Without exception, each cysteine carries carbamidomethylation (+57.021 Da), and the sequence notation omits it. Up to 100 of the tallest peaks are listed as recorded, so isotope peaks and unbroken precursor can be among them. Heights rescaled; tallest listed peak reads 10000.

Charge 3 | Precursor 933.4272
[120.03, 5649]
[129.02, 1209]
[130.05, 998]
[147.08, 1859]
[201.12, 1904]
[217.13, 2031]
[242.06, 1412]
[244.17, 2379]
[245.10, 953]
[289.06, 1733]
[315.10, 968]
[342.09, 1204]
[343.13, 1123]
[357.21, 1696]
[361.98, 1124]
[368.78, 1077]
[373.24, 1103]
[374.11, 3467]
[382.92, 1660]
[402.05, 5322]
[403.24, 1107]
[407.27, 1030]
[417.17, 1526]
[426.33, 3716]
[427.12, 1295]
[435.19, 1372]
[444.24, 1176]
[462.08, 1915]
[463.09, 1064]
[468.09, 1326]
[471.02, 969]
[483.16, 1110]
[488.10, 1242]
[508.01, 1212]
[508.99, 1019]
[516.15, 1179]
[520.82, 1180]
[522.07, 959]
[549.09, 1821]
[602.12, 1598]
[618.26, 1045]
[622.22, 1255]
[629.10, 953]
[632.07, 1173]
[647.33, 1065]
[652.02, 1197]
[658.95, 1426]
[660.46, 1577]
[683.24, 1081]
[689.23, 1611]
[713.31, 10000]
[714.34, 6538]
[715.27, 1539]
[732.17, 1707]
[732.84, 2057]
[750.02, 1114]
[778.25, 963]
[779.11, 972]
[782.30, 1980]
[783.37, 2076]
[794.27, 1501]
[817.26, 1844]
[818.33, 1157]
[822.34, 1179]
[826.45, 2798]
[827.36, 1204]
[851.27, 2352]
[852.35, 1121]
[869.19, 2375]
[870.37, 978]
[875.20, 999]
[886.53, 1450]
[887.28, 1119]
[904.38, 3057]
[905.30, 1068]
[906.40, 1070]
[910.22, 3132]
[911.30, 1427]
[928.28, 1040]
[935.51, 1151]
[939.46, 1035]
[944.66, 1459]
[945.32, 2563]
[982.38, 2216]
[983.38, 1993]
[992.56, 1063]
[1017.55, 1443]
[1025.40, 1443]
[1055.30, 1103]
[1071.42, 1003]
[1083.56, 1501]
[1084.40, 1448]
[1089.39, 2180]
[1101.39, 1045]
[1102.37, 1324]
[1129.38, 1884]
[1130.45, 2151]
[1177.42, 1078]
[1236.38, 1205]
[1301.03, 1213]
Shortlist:
- (+42.01)-MDIFSNCPGFCPSCGSILPELQVK: confident
Mods: acetylation on the N-terminus
Chemical formula: C121H188N30O38S4
Precursor mass error: +0.5 ppm
Bond coverage: 14 of 23
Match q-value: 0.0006
Precursor neutral mass: 2797.260 Da
Fragment ions: {"120.03": "F immonium", "129.02": "y1-H2O", "147.08": "y1", "244.17": "y4++", "289.06": "b2", "374.11": "y3", "402.05": "b3", "403.24": "b3 M+1", "549.09": "b4", "713.31": "y6", "732.17": "b6-H2O", "778.25": "b13++", "794.27": "y14++", "826.45": "y7", "827.36": "y7 M+1", "910.22": "b7", "911.30": "b7 M+1", "939.46": "y8", "1025.40": "y18++", "1083.56": "y10"}

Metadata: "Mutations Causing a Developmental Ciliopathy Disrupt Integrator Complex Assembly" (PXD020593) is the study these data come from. Species in the dataset: Drosophila melanogaster and Homo sapiens. Sample details: strain: S2. Digestion protease: trypsin. MS used: Orbitrap Fusion. MS2 resolution: low (0.5 m/z tolerance).